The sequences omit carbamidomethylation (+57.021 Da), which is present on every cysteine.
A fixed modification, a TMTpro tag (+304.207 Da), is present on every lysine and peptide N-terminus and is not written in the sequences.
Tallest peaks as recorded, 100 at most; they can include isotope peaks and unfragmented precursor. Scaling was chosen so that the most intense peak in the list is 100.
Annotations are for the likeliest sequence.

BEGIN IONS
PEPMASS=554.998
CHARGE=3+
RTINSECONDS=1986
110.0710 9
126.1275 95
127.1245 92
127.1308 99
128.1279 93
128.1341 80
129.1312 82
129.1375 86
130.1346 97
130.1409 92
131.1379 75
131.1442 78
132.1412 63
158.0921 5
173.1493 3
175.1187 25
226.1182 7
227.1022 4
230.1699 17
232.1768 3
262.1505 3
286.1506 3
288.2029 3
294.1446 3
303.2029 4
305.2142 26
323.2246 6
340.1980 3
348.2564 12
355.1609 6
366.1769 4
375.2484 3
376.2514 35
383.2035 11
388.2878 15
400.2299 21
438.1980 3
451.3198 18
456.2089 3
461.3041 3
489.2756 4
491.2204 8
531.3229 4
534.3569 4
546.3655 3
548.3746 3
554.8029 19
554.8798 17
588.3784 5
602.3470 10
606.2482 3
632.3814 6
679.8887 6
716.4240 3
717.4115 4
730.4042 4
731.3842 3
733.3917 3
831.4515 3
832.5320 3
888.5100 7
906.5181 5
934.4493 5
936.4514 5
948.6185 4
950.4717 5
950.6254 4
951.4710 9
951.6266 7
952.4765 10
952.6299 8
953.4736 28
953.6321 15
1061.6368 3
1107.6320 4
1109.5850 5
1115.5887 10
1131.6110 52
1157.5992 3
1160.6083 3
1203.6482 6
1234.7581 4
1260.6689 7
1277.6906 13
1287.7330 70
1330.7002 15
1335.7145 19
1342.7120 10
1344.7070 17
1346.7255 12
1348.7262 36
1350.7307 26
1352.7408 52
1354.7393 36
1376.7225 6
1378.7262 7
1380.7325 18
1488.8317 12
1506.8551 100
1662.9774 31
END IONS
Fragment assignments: 175.1187 (y1), 400.2299 (y3), 832.5320 (y4), 1061.6368 (y6), 531.3229 (y6++), 1287.7330 (y8), 376.2514 (b1), 602.3470 (b3), 730.4042 (b4), 831.4515 (b5), 632.3814 (b6++), 158.0921 (y1-NH3), 286.1506 (y2-NH3), 383.2035 (y3-NH3), 348.2564 (a1), 1662.9774 (parent), 355.1609 (internal-PEQ), 456.2089 (internal-PEQT), 888.5100 (internal-PEQTK), 305.2142 (whole tag), 126.1275 (tag reporter), 127.1245 (tag reporter), 127.1308 (tag reporter), 128.1279 (tag reporter), 128.1341 (tag reporter), 129.1312 (tag reporter), 129.1375 (tag reporter), 130.1346 (tag reporter), 130.1409 (tag reporter), 131.1379 (tag reporter), 131.1442 (tag reporter), 132.1412 (tag reporter)
Match: APEQTKPQR
Confidence: 99%
Theoretical neutral mass: 1661.9710 Da; Cleavages seen: 6 of 8; Protein match: Polyadenylate-binding protein-interacting protein 1 (Paip1, Q8VE62); Species: Mus musculus; Precursor neutral mass: 1661.972 Da; Order not shown by the fragments: P2-E3, P7-Q8

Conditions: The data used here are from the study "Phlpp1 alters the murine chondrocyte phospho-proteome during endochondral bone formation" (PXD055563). Source organism: Mus musculus. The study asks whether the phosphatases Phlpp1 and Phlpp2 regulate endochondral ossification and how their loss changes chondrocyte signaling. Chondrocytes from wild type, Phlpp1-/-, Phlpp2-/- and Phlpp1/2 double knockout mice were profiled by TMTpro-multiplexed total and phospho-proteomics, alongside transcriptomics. Enzyme: trypsin. The mass spectrometer was Orbitrap Fusion Lumos.